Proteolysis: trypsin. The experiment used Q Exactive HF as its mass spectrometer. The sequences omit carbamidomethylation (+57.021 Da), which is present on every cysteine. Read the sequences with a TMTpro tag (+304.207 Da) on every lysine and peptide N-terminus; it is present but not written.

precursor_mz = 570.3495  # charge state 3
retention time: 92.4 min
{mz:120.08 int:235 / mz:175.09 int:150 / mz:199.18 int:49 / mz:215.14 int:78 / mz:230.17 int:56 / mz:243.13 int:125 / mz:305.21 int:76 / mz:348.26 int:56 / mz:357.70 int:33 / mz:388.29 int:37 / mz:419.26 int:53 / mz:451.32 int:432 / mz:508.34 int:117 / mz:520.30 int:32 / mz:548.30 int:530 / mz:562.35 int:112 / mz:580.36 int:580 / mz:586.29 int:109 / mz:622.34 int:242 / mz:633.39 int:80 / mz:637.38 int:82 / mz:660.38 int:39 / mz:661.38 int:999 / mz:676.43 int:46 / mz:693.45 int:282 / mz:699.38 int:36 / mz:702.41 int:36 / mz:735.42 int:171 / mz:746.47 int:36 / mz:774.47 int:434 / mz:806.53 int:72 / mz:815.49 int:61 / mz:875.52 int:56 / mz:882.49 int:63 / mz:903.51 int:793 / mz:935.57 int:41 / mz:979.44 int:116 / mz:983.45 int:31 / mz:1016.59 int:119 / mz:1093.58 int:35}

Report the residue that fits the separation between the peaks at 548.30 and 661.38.
A gap of 113.08 fits leucine or isoleucine (L/I), residue mass 113.08.

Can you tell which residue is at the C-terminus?
Lysine [K].

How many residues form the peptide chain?
Residues: 9.

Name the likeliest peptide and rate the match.
* NELIELLEK 99%

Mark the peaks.
661.38 (b3); 903.51 (b5); 580.36 (y2); 548.30 (b2); 774.47 (b4); 451.32 (y1); 693.45 (y3); 243.13 (int EL); 1016.59 (b6); 562.35 (y2-H2O); 637.38 (y8-NH3++); 633.39 (a3); 215.14 (int EL-CO); 305.21 (cleaved tag); 806.53 (y4); 875.52 (a5); 419.26 (b1); 935.57 (y5); 746.47 (a4); 520.30 (a2)

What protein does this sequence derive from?
Clathrin heavy chain 1 (Cltc, P11442), residues 1002 to 1010.

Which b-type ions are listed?
b1, b2, b3, b4, b5 and b6.